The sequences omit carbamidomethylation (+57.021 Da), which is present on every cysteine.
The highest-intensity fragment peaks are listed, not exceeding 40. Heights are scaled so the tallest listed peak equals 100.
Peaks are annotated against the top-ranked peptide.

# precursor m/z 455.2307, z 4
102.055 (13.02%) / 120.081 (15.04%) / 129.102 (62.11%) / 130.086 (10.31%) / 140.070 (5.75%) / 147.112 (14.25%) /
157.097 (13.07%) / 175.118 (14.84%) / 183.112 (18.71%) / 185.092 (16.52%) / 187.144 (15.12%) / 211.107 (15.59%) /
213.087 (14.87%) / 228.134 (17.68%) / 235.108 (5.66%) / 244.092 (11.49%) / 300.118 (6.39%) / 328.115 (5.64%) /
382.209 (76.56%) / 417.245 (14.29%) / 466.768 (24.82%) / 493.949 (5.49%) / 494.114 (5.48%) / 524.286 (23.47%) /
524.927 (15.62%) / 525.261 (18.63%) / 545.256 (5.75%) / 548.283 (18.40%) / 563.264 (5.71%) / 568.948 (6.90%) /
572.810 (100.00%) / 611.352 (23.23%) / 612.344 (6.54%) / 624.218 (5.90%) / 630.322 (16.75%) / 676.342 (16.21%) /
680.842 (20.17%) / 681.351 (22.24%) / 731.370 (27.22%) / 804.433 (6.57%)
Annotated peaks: 175.118 (y1); 417.245 (y3); 548.283 (y4); 676.342 (y5); 804.433 (y6); 466.768 (y7^2+); 524.286 (y8^2+); 572.810 (y9^2+); 382.209 (y9^3+); 630.322 (y10^2+); 680.842 (y11^2+); 731.370 (y12^2+); 568.948 (y14^3+); 228.134 (b2); 211.107 (b2-NH3); 185.092 (int. DP-CO); 213.087 (int. DP); 244.092 (int. NE); 328.115 (int. DPD); 102.055 (imm. E)
Assignment: LNETTDPDKKQMLER
Est. probability: 0.99
Mods: none
Molecular formula: C75H128N22O28S
Calculated mass: 1816.8989 Da
Precursor error: -2.9 ppm
Cleavages seen: 13 of 14
Residues the ladder does not order: L13-E14

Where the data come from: The sample is from Homo sapiens. Sample details: clinical group: acute myeloid leukemia; method: Q Exactive LC-MS/MS. The protein sample was treated with trypsin for digestion. Tandem mass spectra were obtained by HCD.